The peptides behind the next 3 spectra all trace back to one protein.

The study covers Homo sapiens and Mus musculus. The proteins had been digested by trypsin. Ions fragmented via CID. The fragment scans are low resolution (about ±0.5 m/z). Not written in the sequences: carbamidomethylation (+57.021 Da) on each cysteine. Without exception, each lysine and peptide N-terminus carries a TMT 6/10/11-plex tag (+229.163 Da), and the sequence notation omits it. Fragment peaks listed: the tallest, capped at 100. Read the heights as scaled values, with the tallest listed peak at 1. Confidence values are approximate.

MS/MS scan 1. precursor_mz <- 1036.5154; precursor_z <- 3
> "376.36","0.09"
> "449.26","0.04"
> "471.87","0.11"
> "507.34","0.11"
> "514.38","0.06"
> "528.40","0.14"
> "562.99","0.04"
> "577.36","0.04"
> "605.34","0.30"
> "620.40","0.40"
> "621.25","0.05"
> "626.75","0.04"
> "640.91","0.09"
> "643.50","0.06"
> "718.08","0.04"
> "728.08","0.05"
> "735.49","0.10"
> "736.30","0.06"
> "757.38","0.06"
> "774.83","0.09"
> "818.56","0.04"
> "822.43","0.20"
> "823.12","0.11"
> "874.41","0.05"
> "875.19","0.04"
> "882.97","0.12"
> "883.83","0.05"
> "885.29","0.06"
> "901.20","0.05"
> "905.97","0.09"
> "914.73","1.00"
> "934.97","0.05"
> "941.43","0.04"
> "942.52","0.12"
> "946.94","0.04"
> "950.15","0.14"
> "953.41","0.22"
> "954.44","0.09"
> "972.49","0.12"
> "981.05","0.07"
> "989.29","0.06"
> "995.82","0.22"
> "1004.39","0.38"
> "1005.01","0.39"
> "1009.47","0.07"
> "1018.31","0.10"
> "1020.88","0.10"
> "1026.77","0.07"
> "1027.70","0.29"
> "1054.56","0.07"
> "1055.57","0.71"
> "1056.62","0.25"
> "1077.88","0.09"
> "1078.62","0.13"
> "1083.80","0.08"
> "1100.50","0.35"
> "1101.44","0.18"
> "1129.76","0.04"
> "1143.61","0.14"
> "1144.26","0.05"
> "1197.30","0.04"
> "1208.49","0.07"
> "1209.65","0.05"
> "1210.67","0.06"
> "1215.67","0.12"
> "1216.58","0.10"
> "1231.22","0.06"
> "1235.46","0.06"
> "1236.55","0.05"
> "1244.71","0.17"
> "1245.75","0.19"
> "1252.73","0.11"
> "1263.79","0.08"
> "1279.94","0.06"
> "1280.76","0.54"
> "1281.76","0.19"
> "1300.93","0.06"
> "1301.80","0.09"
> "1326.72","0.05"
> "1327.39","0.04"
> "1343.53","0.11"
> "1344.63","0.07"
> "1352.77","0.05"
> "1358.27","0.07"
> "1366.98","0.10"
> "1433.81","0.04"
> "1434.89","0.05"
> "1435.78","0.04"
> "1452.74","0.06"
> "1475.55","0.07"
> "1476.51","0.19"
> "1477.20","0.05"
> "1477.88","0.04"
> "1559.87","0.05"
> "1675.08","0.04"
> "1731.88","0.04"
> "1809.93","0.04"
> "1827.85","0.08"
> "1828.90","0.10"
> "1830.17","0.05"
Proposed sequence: RQENQGLPGAPGNSEQDFMSDLMK [confident, 99%]
Matched peaks: {"y1": 376.36, "b6^2": 471.87, "y2": 507.34, "b2": 514.38, "b7^2": 528.40, "b9^2": 605.34, "y3": 620.40, "y3 M+1": 621.25, "b10^2": 640.91, "b3": 643.50, "b12^2": 718.08, "y4": 735.49, "y4 M+1": 736.30, "b4": 757.38, "b13^2": 774.83, "b14^2": 818.56, "y5": 822.43, "b15^2": 882.97, "b5": 885.29, "y14^2": 914.73, "b6": 942.52, "b16^2": 946.94, "y15^2": 950.15, "y6": 953.41, "y6 M+1": 954.44, "b17-H2O^2 or b17-NH3^2": 995.82, "b17^2": 1004.39, "b7": 1055.57, "b7 M+1": 1056.62, "b18^2": 1077.88, "y18^2": 1083.80, "y7": 1100.50, "y7 M+1": 1101.44, "b19^2": 1143.61, "y8": 1215.67, "y8 M+1": 1216.58, "b21^2": 1244.71, "a10": 1252.73, "b10": 1280.76, "b10 M+1": 1281.76, "y9": 1343.53, "y9 M+1": 1344.63, "b23^2": 1366.98, "b12": 1434.89, "b12 M+1": 1435.78, "y11": 1559.87, "y14": 1827.85, "y14 M+1": 1828.90}

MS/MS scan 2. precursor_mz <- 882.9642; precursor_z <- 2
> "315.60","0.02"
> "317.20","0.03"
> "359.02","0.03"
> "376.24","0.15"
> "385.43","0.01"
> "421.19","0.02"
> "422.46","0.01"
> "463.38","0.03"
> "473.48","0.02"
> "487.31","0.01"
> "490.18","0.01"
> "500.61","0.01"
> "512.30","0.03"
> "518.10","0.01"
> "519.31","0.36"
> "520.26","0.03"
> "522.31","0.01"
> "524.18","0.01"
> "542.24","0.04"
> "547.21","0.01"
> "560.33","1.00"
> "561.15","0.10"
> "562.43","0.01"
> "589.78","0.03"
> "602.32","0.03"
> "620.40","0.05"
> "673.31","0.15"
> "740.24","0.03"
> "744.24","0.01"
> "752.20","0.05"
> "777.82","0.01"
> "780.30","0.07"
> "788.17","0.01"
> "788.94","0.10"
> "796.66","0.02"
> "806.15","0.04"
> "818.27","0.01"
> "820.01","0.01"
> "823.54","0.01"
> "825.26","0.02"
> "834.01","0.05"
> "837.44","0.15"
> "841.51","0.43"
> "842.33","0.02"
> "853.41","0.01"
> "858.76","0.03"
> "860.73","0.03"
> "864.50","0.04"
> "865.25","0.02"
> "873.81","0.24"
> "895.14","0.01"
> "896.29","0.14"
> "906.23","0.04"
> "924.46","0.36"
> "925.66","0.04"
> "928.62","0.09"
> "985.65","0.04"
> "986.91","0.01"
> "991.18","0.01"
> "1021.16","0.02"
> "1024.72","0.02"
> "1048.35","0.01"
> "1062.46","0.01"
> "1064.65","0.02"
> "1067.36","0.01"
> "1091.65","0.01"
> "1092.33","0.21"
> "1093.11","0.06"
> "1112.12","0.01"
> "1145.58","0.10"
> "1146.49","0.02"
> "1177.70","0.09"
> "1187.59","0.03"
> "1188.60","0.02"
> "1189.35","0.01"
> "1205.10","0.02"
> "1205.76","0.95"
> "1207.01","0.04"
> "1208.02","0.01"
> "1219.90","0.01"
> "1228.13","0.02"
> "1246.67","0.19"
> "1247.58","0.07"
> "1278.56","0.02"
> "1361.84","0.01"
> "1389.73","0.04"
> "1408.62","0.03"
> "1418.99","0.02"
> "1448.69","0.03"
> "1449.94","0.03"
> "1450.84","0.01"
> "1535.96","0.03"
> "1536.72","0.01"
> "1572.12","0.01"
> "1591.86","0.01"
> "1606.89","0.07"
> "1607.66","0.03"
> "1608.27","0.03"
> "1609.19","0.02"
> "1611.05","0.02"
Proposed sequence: SSDTCGSPALPSK [confident, 99%]
Matched peaks: {"b1": 317.20, "y1 or a2": 376.24, "y6^2": 421.19, "y2": 463.38, "b3": 519.31, "b3 M+1": 520.26, "y3": 560.33, "y3 M+1": 561.15, "b4-H2O": 602.32, "b4": 620.40, "y4": 673.31, "b5": 780.30, "b6": 837.44, "y6": 841.51, "y6 M+1": 842.33, "prec-H2O^2": 873.81, "b7": 924.46, "b7 M+1": 925.66, "y7": 928.62, "y8": 985.65, "b9": 1092.33, "y9": 1145.58, "y9 M+1": 1146.49, "b10-H2O": 1187.59, "b10-H2O M+1": 1188.60, "b10": 1205.76, "y10": 1246.67, "y10 M+1": 1247.58, "b12": 1389.73, "y12": 1448.69}

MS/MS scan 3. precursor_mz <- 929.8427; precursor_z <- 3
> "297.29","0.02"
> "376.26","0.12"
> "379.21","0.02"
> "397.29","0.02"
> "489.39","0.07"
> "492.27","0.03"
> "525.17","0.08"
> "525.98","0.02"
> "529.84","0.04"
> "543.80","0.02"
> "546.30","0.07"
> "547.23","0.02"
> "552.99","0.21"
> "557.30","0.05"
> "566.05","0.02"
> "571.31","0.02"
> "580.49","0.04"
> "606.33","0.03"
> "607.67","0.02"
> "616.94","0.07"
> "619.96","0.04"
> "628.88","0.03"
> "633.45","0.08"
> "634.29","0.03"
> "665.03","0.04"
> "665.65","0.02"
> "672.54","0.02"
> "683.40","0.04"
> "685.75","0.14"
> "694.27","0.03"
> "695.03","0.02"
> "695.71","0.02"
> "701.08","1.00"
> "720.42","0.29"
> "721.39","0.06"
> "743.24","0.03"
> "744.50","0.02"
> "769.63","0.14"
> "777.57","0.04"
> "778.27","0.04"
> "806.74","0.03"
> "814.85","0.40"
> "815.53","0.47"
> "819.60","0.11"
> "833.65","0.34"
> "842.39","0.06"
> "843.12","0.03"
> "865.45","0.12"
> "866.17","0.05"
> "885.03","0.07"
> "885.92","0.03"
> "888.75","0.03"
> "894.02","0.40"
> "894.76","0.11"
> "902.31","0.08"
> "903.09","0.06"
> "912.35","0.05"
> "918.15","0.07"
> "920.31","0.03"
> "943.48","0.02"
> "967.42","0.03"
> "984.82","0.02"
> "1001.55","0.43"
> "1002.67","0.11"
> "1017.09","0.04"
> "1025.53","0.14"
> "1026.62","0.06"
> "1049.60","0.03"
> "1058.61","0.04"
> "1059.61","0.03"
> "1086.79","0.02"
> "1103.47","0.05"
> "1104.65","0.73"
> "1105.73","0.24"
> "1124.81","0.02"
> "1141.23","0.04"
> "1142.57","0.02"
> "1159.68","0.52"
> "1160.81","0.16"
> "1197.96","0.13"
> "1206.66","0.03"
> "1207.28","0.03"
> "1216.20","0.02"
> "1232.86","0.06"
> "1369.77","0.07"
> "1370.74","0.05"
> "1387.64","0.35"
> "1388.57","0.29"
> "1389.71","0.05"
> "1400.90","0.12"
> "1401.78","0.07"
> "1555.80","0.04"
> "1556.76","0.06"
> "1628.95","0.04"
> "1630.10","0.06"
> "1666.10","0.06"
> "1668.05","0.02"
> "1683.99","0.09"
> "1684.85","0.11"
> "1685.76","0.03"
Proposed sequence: WTNLGTVGTPMPAQPSTVSSGLK [confident, 99%]
Matched peaks: {"y1": 376.26, "y3": 546.30, "y3 M+1": 547.23, "y9^2": 552.99, "y4": 633.45, "y4 M+1": 634.29, "b11-H2O^2 or b11-NH3^2": 685.75, "y12^2": 701.08, "y5": 720.42, "y5 M+1": 721.39, "b4": 744.50, "b13-H2O^2": 769.63, "y14^2": 814.85, "y6": 819.60, "b14-H2O^2": 833.65, "b14^2": 842.39, "y15^2": 865.45, "y16^2": 894.02, "y17^2": 943.48, "b7": 1001.55, "b7 M+1": 1002.67, "b18-H2O^2": 1025.53, "b8": 1058.61, "b8 M+1": 1059.61, "y9": 1104.65, "y9 M+1": 1105.73, "b9-NH3": 1142.57, "b9": 1159.68, "b9 M+1": 1160.81, "b22^2": 1206.66, "b11": 1387.64, "b11 M+1": 1388.57, "y12": 1400.90, "y12 M+1": 1401.78, "b13": 1555.80, "y14": 1628.95, "b14": 1683.99, "b14 M+1": 1684.85}

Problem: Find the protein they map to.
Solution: Amyloid beta A4 precursor protein-binding family B member 1-interacting protein (Apbb1ip, Q8R5A3, Mus musculus).

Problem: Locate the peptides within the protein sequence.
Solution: WTNLGTVGTPMPAQPSTVSSGLK (443-465), SSDTCGSPALPSK (531-543), RQENQGLPGAPGNSEQDFMSDLMK (637-660).

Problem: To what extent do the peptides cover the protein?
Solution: Coverage: 60 of 670 residues, 9%.